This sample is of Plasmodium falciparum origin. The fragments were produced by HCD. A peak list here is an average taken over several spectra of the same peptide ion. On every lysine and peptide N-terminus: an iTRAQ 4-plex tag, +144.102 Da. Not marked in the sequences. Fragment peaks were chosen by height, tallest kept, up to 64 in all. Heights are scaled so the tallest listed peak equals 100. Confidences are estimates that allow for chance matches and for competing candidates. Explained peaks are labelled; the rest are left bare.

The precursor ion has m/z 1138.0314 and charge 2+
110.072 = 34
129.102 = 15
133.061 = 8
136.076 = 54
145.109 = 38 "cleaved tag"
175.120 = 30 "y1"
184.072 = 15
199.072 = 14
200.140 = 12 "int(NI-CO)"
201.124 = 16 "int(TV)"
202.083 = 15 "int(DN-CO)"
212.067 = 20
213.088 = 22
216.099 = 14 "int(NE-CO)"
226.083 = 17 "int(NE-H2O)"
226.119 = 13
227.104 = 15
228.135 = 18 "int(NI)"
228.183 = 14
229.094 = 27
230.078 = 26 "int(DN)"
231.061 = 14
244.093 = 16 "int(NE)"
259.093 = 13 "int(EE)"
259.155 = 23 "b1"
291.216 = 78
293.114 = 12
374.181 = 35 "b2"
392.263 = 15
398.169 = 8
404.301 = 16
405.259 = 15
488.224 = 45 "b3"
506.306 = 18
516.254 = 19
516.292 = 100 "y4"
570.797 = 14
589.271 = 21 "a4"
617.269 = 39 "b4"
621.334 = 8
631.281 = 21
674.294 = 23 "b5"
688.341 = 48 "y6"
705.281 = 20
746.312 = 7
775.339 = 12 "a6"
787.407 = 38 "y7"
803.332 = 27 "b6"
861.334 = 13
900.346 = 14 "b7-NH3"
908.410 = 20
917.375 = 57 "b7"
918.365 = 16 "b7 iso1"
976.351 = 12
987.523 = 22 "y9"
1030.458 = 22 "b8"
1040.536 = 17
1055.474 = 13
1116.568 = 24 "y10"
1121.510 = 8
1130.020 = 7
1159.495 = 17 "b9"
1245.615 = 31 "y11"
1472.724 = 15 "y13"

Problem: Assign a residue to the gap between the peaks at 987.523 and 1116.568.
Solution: Gap of 129.045 observed, consistent with residue mass 129.043 for glutamate (E).

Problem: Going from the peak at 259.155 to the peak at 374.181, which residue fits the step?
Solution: Observed difference: 115.026. Matching residue: aspartate (D). Residue mass: 115.027.

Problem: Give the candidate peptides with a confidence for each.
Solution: NDNEGENIEETVVGDNINR
Estimated confidence: firm, 99%
Not ruled out: none found